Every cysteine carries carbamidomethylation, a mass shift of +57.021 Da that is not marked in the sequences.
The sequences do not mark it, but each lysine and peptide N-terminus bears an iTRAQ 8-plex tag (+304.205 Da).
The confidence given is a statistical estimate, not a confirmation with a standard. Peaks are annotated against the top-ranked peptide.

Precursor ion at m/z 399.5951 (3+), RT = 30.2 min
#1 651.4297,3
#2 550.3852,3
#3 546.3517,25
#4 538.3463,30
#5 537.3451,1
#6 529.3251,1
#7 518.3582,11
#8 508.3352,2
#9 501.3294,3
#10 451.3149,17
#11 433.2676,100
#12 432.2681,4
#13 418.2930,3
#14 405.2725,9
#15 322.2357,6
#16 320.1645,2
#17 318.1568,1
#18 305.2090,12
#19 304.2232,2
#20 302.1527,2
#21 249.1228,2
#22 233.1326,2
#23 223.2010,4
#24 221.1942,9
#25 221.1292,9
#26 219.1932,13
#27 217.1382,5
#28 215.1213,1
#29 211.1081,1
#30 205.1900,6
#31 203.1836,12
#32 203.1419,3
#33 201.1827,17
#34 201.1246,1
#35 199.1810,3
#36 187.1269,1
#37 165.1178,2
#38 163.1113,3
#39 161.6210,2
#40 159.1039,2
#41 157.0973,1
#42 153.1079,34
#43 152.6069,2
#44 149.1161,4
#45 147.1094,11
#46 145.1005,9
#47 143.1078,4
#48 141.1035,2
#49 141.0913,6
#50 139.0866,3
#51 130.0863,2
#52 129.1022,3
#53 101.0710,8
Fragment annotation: b1 433.2676; y4 538.3463; b2 546.3517; a2 518.3582; a1 405.2725; imm Q 101.0710; y5 651.4297; b2-NH3 529.3251
Possible peptides:
1) QLLHILR (medium)

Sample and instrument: The sample material stems from Capra hircus. Recorded for this sample: strain: Anhui white goat; material: ovary; itraq mix: prepubertal and pubertal ovaries. Protease for the digest: trypsin. Data were collected on Q Exactive HF.